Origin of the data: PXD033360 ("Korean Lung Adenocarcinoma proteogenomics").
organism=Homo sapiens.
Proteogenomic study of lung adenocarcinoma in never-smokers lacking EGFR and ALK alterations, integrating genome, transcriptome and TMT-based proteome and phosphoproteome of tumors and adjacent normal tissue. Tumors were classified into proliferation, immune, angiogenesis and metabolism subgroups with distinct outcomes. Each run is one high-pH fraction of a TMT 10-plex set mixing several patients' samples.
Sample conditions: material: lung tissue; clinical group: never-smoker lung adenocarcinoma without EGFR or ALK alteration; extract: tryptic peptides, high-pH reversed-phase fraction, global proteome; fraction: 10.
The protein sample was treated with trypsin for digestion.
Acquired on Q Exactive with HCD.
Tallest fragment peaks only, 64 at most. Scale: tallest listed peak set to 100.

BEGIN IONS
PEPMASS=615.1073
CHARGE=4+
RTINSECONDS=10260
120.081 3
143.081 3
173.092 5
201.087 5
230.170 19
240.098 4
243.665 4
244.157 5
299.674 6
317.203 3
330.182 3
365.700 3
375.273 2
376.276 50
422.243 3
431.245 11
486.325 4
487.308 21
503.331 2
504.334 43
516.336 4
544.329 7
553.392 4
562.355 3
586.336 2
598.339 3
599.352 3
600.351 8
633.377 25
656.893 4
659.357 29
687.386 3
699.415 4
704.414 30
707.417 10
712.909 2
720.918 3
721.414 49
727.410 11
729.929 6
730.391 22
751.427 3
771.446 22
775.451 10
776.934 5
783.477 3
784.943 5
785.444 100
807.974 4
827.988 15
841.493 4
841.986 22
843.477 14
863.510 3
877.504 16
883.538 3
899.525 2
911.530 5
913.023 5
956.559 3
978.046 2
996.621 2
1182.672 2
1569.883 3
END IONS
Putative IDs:
  [TMT6plex]-SNIDALLSRLEQIAAEQK[TMT6plex] (0.99)
Calculated monoisotopic mass: 2456.4004 Da | Intensity explained: 78% | Cleavages seen: 16 of 17 | From protein: RNA-binding protein Raly (RALY, Q9UKM9) | Protein's organism: Homo sapiens | Observed mass: 2456.400 Da | Order taken from the database: S8-R9
Peaks accounted for: internal AA (143.081) | internal AE-CO (173.092) | internal AE (201.087) | whole tag (230.170) | y2-NH3++ (244.157) | b1 (317.203) | y1 (376.276) | b2 (431.245) | y2-H2O (486.325) | y2-NH3 (487.308) | y2 (504.334) | a3 (516.336) | b3 (544.329) | b9++ (600.351) | y3 (633.377) | b10++ (656.893) | b4 (659.357) | y4-NH3 (687.386) | y4 (704.414) | b11++ (721.414) | b5 (730.391) | y11++ (751.427) | y5 (775.451) | b12-NH3++ (776.934) | b12++ (785.444) | y12++ (807.974) | b13++ (841.986) | b6 (843.477) | b14++ (877.504) | b15++ (913.023) | b7 (956.559) | b9-NH3 (1182.672) | b12 (1569.883)